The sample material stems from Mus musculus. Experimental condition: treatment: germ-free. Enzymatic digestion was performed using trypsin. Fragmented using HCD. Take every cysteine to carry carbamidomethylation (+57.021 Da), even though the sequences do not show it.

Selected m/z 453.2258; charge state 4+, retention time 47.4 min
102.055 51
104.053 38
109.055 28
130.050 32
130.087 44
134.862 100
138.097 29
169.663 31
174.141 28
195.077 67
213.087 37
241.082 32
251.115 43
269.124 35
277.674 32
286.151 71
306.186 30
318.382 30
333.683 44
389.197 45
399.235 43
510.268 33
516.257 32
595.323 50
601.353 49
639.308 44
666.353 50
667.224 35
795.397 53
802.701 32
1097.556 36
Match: EEIERMVQEAERYK
Confidence: low, 60%
Lower-ranked matches: another sequence or form [low, 40%]
Observed mass: 1808.874 Da
Peak assignments: y4+ at 595.32 | y5+ +A at 666.35 | y5++ at 333.68 | y6+ +E at 795.40 | y1-NH3+ at 130.09 | y6-H2O++ at 389.20 | b2-H2O+ at 241.08 | b5-H2O+ at 639.31 | a1+ at 102.06 | internal IER at 399.24 | internal ERMV at 516.26 | immonium M at 104.05